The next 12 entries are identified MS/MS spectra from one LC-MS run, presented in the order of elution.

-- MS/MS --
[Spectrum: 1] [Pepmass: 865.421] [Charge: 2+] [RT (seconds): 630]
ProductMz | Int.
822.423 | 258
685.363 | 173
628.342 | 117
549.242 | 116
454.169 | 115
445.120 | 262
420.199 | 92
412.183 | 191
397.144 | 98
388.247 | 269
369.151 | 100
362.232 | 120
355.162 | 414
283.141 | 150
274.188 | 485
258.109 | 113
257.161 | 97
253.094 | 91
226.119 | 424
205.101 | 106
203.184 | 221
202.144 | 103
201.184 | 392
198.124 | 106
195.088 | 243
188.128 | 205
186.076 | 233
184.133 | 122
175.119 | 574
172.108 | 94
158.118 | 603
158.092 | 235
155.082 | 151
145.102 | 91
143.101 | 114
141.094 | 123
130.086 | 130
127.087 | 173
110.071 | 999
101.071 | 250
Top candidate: [+304.2054]-TQDSGDHGPQEVR
Chance of being right: 0.90
Next best: none
Mods: an iTRAQ 8-plex tag on the N-terminus
Peak identities:
m/z 110.071: immonium H
m/z 175.119: y1
m/z 274.188: y2
m/z 355.162: internal PQE
m/z 822.423: y7
m/z 101.071: immonium Q
m/z 158.092: y1-NH3
m/z 412.183: internal GPQE
m/z 685.363: y6
m/z 283.141: internal GPQ
m/z 628.342: y5
m/z 397.144: internal SGDH
m/z 257.161: y2-NH3
m/z 420.199: internal HGPQ

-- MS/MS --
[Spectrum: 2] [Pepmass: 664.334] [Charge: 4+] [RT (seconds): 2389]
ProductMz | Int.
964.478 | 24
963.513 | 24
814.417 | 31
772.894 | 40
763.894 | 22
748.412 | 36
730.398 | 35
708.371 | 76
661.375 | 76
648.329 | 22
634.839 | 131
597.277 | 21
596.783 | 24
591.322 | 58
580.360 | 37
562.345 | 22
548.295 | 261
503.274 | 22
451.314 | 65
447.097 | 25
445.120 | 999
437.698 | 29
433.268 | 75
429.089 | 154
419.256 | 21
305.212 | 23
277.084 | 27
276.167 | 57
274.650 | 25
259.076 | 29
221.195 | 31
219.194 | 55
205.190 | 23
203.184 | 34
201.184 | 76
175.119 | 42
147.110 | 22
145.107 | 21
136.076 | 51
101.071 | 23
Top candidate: [+304.2054]-QDISSQM[+15.9949]EFSGASEK[+304.2054]ETR
Chance of being right: 0.99
Next best: none
Mods: an iTRAQ 8-plex tag on the N-terminus, oxidation on M7 and an iTRAQ 8-plex tag on K15
Peak identities:
m/z 548.295: b2
m/z 634.839: y9^2+
m/z 661.375: b3
m/z 708.371: y10^2+
m/z 433.268: b1
m/z 591.322: y8^2+
m/z 276.167: y2
m/z 175.119: y1
m/z 772.894: y11^2+
m/z 748.412: b4
m/z 730.398: b4-H2O
m/z 963.513: b6
m/z 101.071: immonium Q
m/z 305.212: intact tag
m/z 648.329: precursor-CH4SO^4+
m/z 763.894: y11-H2O^2+
m/z 419.256: y4^2+

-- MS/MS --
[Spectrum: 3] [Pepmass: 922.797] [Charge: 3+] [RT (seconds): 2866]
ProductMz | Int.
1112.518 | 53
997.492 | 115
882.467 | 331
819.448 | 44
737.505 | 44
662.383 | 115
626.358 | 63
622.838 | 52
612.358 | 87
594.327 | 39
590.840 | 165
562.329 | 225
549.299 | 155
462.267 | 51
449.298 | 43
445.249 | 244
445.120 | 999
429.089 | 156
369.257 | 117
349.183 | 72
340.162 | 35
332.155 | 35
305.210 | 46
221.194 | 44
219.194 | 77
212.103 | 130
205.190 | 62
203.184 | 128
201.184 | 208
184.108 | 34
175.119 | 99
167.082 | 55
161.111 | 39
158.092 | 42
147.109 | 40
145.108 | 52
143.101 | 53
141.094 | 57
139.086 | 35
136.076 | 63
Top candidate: [+304.2054]-K[+304.2054]TSM[+15.9949]DGAPNQDDGYLSLSSR
Chance of being right: 0.99
Next best: none
Mods: an iTRAQ 8-plex tag on the N-terminus, an iTRAQ 8-plex tag on K1 and oxidation on M4
Peak identities:
m/z 882.467: y8
m/z 549.299: y5
m/z 369.257: b1^2+
m/z 662.383: y6
m/z 997.492: y9
m/z 175.119: y1
m/z 349.183: y3
m/z 136.076: immonium Y
m/z 1112.518: y10
m/z 622.838: b6^2+
m/z 462.267: y4
m/z 305.210: intact tag
m/z 737.505: b1
m/z 158.092: y1-NH3
m/z 594.327: b5^2+
m/z 340.162: internal PNQ
m/z 332.155: y3-NH3

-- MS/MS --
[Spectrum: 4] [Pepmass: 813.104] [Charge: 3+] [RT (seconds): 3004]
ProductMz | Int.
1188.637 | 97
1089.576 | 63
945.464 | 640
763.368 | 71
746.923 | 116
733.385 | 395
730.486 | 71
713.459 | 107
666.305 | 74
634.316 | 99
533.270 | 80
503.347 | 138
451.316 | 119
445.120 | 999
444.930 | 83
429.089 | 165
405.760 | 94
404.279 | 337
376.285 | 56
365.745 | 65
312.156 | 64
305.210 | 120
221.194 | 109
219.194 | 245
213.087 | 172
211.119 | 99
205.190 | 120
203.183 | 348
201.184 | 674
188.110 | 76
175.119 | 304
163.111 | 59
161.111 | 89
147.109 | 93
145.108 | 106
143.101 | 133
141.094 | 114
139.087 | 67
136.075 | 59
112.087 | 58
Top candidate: [+304.2054]-VVARPPPVGAEDPDVTASAER
Chance of being right: 0.90
Next best: none
Mods: an iTRAQ 8-plex tag on the N-terminus
Peak identities:
m/z 945.464: y9
m/z 733.385: y7
m/z 404.279: b1
m/z 175.119: y1
m/z 503.347: b2
m/z 305.210: intact tag
m/z 746.923: b12^2+
m/z 713.459: b4-NH3
m/z 634.316: y6
m/z 405.760: b5-NH3^2+
m/z 533.270: y5
m/z 730.486: b4
m/z 365.745: b4^2+
m/z 312.156: internal PDV
m/z 112.087: immonium R-NH3
m/z 376.285: a1

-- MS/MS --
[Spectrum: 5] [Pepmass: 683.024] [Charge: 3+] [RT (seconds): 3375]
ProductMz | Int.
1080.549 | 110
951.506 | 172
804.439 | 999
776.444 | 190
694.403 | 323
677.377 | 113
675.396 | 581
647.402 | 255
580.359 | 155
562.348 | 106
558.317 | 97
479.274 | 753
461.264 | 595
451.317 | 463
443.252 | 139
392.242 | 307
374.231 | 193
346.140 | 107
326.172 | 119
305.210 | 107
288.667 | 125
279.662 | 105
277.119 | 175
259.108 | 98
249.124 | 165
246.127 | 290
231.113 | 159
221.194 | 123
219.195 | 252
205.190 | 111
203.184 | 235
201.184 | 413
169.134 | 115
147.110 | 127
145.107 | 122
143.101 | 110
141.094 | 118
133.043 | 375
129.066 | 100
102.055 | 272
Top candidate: [+304.2054]-SSPVEFEC[+57.0215]INEK[+304.2054]
Chance of being right: 0.99
Next best: none
Mods: an iTRAQ 8-plex tag on the N-terminus, carbamidomethylation on C8 and an iTRAQ 8-plex tag on K12
Peak identities:
m/z 804.439: b5
m/z 479.274: b2
m/z 461.264: b2-H2O
m/z 675.396: b4
m/z 451.317: y1
m/z 133.043: immonium C(cam)
m/z 694.403: y3
m/z 392.242: b1
m/z 102.055: immonium E
m/z 647.402: a4
m/z 776.444: a5
m/z 277.119: internal EF
m/z 951.506: b6
m/z 249.124: internal EF-CO
m/z 580.359: y2
m/z 326.172: internal PVE
m/z 1080.549: b7
m/z 305.210: intact tag
m/z 562.348: y2-H2O
m/z 259.108: internal EF-H2O
m/z 558.317: b3-H2O

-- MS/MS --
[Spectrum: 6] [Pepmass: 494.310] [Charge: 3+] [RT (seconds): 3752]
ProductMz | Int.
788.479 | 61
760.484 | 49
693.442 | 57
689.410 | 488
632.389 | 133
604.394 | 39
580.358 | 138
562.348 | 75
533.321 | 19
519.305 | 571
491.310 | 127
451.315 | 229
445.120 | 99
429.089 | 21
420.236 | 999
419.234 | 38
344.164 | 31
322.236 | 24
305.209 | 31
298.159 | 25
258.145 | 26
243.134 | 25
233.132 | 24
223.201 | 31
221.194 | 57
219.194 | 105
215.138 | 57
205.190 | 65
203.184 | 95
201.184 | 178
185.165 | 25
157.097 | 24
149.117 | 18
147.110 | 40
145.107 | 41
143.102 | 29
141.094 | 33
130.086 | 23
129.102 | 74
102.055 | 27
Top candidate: [+304.2054]-DVIGVLEK[+304.2054]
Chance of being right: 0.99
Next best: none
Mods: an iTRAQ 8-plex tag on the N-terminus and an iTRAQ 8-plex tag on K8
Peak identities:
m/z 420.236: b1
m/z 519.305: b2
m/z 689.410: b4
m/z 451.315: y1
m/z 580.358: y2
m/z 632.389: b3
m/z 491.310: a2
m/z 562.348: y2-H2O
m/z 129.102: internal GV-CO
m/z 788.479: b5
m/z 693.442: y3
m/z 215.138: internal LE-CO
m/z 760.484: a5
m/z 604.394: a3
m/z 305.209: intact tag
m/z 102.055: immonium E
m/z 243.134: internal LE
m/z 157.097: internal GV

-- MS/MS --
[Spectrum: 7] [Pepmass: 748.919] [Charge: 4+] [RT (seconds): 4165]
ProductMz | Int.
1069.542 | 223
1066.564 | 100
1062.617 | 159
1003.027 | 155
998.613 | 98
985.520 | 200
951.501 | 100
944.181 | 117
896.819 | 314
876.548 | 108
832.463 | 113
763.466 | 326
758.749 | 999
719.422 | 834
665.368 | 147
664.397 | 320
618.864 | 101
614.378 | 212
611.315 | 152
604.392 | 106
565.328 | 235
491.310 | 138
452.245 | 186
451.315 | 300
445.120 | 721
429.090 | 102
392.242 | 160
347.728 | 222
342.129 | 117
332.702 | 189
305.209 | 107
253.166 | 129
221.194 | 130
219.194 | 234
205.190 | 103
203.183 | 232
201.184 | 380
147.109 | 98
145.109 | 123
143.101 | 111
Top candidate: [+304.2054]-SVIDLRPEDVAQESGILGDRSK[+304.2054]
Chance of being right: 0.90
Next best: none
Mods: an iTRAQ 8-plex tag on the N-terminus and an iTRAQ 8-plex tag on K22
Peak identities:
m/z 758.749: y18^3+
m/z 719.422: b4
m/z 451.315: y1
m/z 347.728: y3^2+
m/z 392.242: b1
m/z 1003.027: y16^2+
m/z 665.368: b9^2+
m/z 491.310: b2
m/z 342.129: internal PED
m/z 832.463: y13^2+
m/z 305.209: intact tag
m/z 604.392: b3
m/z 618.864: y9^2+

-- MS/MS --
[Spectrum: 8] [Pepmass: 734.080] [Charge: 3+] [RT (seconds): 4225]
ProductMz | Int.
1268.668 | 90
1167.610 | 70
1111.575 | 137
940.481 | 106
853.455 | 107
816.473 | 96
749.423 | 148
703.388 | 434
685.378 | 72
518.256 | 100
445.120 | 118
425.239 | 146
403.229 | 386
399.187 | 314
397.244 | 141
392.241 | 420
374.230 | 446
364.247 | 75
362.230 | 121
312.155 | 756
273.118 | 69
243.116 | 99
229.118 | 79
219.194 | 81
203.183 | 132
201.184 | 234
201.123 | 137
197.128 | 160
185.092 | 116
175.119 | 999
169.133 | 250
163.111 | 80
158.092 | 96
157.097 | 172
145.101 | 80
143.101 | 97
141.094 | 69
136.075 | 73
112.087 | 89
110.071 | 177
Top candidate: [+304.2054]-SPVDIVTGGISPVRDLDR
Chance of being right: 0.90
Next best: none
Mods: an iTRAQ 8-plex tag on the N-terminus
Peak identities:
m/z 175.119: y1
m/z 312.155: internal PVD
m/z 703.388: b4
m/z 392.241: b1
m/z 403.229: y3
m/z 169.133: internal PV-CO
m/z 157.097: internal SP-CO
m/z 197.128: internal PV
m/z 749.423: y14^2+
m/z 425.239: internal PVDI
m/z 397.244: internal ISPV
m/z 201.123: internal VT
m/z 185.092: internal SP
m/z 853.455: y7-NH3
m/z 940.481: y8-NH3
m/z 518.256: y4
m/z 158.092: y1-NH3
m/z 816.473: b5
m/z 1268.668: y12-NH3
m/z 112.087: immonium R-NH3
m/z 229.118: internal DI
m/z 364.247: a1
m/z 685.378: b4-H2O
m/z 1167.610: y11-NH3
m/z 273.118: y2-NH3

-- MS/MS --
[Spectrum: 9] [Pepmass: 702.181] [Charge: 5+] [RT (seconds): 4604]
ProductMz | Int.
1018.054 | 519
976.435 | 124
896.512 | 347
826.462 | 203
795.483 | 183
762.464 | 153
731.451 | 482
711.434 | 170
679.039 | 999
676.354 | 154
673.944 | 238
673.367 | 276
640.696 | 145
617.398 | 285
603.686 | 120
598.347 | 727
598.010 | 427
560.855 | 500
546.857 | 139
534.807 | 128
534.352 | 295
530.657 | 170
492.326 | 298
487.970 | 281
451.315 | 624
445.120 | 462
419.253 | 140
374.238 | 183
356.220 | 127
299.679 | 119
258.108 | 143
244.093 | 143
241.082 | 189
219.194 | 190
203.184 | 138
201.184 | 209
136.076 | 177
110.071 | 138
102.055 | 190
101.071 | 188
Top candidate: [+304.2054]-K[+304.2054]FVHLLDQSDQDFQEELDLM[+15.9949]K[+304.2054]
Chance of being right: 0.90
Next best: none
Mods: an iTRAQ 8-plex tag on the N-terminus, an iTRAQ 8-plex tag on K1, oxidation on M20 and an iTRAQ 8-plex tag on K21
Peak identities:
m/z 679.039: b12^3+
m/z 598.347: y2
m/z 451.315: y1
m/z 1018.054: b12^2+
m/z 560.855: b4^2+
m/z 731.451: b7^2+
m/z 598.010: b10^3+
m/z 896.512: b10^2+
m/z 492.326: b3^2+
m/z 534.352: y2-CH4SO
m/z 617.398: b5^2+
m/z 487.970: b7^3+
m/z 673.944: b6^2+
m/z 826.462: y4
m/z 102.055: immonium E
m/z 101.071: immonium Q
m/z 795.483: b8^2+
m/z 374.238: b4^3+
m/z 711.434: y3
m/z 530.657: b8^3+
m/z 762.464: y4-CH4SO
m/z 640.696: b11^3+
m/z 258.108: internal QE
m/z 244.093: internal DQ
m/z 110.071: immonium H
m/z 356.220: y3^2+
m/z 299.679: y2^2+

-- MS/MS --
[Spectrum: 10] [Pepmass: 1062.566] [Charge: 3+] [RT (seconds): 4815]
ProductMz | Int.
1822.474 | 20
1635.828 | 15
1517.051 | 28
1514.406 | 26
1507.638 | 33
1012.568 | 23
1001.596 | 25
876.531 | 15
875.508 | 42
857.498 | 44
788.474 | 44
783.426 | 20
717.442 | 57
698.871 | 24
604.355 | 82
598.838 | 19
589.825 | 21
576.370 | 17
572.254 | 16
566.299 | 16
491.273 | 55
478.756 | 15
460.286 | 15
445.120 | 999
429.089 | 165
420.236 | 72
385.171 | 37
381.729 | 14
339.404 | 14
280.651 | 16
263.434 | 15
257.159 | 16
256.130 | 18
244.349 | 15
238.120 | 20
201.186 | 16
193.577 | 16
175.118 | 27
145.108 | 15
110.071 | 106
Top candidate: [+304.2054]-DALLASHPSAEVSIVQM[+15.9949]DVSNLQSVVR
Chance of being right: 0.90
Next best: none
Mods: an iTRAQ 8-plex tag on the N-terminus and oxidation on M17
Peak identities:
m/z 110.071: immonium H
m/z 604.355: b3
m/z 420.236: b1
m/z 717.442: b4
m/z 491.273: b2
m/z 857.498: b6-H2O
m/z 788.474: b5
m/z 875.508: b6
m/z 385.171: internal PSAE
m/z 175.118: y1
m/z 698.871: b11^2+
m/z 1012.568: b7
m/z 589.825: b9-H2O^2+
m/z 238.120: internal PSA-H2O
m/z 598.838: b9^2+
m/z 256.130: internal PSA
m/z 576.370: a3
m/z 257.159: y2-NH3
m/z 460.286: y4

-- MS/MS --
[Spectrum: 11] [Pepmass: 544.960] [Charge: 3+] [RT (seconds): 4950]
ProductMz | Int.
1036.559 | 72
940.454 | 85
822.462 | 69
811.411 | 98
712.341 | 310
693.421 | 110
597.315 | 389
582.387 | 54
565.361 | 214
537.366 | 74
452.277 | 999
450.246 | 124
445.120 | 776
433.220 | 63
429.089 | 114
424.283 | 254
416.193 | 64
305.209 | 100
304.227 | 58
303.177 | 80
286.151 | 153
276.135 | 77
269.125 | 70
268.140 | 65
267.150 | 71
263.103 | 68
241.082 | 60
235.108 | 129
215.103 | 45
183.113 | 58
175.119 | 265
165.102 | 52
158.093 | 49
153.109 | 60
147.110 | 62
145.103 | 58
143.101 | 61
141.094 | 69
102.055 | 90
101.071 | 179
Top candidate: [+304.2054]-FLQEVDFFQR
Chance of being right: 0.99
Next best: none
Mods: an iTRAQ 8-plex tag on the N-terminus
Peak identities:
m/z 452.277: b1
m/z 597.315: y4
m/z 712.341: y5
m/z 175.119: y1
m/z 424.283: a1
m/z 565.361: b2
m/z 101.071: immonium Q
m/z 286.151: y2-NH3
m/z 235.108: internal DF-CO
m/z 450.246: y3
m/z 693.421: b3
m/z 305.209: intact tag
m/z 811.411: y6
m/z 102.055: immonium E
m/z 940.454: y7
m/z 303.177: y2
m/z 276.135: internal FQ
m/z 537.366: a2
m/z 1036.559: b6
m/z 822.462: b4
m/z 263.103: internal DF
m/z 433.220: y3-NH3
m/z 158.093: y1-NH3
m/z 215.103: internal VD

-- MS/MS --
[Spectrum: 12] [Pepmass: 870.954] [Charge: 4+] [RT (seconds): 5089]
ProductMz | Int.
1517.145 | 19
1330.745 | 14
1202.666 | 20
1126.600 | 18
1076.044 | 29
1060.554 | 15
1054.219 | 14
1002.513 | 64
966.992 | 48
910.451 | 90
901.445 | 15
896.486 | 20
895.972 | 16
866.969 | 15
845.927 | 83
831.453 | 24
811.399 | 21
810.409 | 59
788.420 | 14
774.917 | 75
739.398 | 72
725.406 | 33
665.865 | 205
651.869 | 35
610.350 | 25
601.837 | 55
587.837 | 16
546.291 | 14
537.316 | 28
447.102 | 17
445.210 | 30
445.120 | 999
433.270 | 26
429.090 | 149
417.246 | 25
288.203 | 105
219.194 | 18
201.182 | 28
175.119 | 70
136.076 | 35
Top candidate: [+304.2054]-QLRELEEQFALEAGGYQAGAARLEEELR
Chance of being right: 0.99
Next best: none
Mods: an iTRAQ 8-plex tag on the N-terminus
Peak identities:
m/z 665.865: b8^2+
m/z 288.203: y2
m/z 910.451: y17^2+
m/z 845.927: y16^2+
m/z 774.917: b10^2+
m/z 739.398: b9^2+
m/z 175.119: y1
m/z 1002.513: y19^2+
m/z 810.409: y15^2+
m/z 601.837: b7^2+
m/z 966.992: y18^2+
m/z 136.076: immonium Y
m/z 1076.044: y20^2+
m/z 537.316: b6^2+
m/z 433.270: b1
m/z 417.246: y3
m/z 831.453: b11^2+
m/z 1202.666: b7
m/z 896.486: b12^2+ M+1
m/z 895.972: b12^2+
m/z 901.445: y17-H2O^2+
m/z 546.291: y4
m/z 788.420: y6

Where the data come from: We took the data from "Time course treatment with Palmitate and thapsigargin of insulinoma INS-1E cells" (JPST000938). The biological source of the sample is Rattus rattus. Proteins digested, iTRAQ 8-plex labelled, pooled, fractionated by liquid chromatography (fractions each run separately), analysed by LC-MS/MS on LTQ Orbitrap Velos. Sample conditions: material: INS-1E insulinoma cells; strain: INS-1E. Peptides were produced with trypsin as the protease. Instrument and fragmentation method: LTQ Orbitrap Velos, HCD.